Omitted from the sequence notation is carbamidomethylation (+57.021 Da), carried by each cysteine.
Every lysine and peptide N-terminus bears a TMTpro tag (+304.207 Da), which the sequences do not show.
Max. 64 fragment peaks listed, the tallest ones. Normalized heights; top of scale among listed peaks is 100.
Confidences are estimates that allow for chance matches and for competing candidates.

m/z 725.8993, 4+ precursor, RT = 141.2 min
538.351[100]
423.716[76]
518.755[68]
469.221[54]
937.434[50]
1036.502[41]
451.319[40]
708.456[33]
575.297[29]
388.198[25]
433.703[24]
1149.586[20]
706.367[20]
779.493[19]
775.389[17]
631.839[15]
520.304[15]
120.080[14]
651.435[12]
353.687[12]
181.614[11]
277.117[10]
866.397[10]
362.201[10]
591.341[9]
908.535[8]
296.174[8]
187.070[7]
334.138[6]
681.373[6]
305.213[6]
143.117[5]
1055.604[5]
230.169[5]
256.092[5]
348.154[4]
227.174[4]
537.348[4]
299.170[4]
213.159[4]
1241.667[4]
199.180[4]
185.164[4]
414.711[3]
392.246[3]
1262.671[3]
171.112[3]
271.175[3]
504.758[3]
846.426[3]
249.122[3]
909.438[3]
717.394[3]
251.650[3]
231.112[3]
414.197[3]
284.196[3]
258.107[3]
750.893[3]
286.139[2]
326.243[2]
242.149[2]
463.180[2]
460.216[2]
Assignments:
451.32: y1 +K
538.35: y2 +S
651.44: y3 +I
708.46: y4 +G
779.49: y5 +A
908.54: y6 +E
1055.60: y7 +F
1241.67: y9 +GE
392.25: b1 +S
520.30: b2 +Q
591.34: b3 +A
706.37: b4 +D
866.40: b5 +C
937.43: b6 +A
1036.50: b7 +V
1149.59: b8 +L
1262.67: b9 +I
909.44: a6
143.12: int(AV-CO)
171.11: int(AV)
185.16: int(VL-CO)
187.07: int(AD)
199.18: int(LI-CO)
213.16: int(VL)
227.17: int(LI)
242.15: int(VAA)
249.12: int(EF-CO)
258.11: int(EAG)
277.12: int(EF)
284.20: int(AVL)
286.14: int(VGE)
299.17: int(VAAG)
326.24: int(VLI)
334.14: int(GEF)
348.15: int(FEA)
463.18: int(GEFE)
120.08: imm. F
305.21: whole tag
Candidates:
#1 SQADCAVLIVAAGVGEFEAGISK (high)
Molecular formula: C115[13C]14H212N28[15N]4O40S
Explained intensity: 55%
Bond coverage: 17 of 22
Precursor neutral mass: 2899.568 Da
Termini: one end was not made by the enzyme

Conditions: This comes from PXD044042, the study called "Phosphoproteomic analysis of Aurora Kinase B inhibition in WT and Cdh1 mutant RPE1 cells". The sample was obtained from Homo sapiens. Sample details: strain: RPE1; material: cells; tmt mix: wild type and Cdh1 mutant, barasertib and untreated. Enzymatic digestion was performed using trypsin. Instrument: Orbitrap Eclipse; fragmentation: HCD.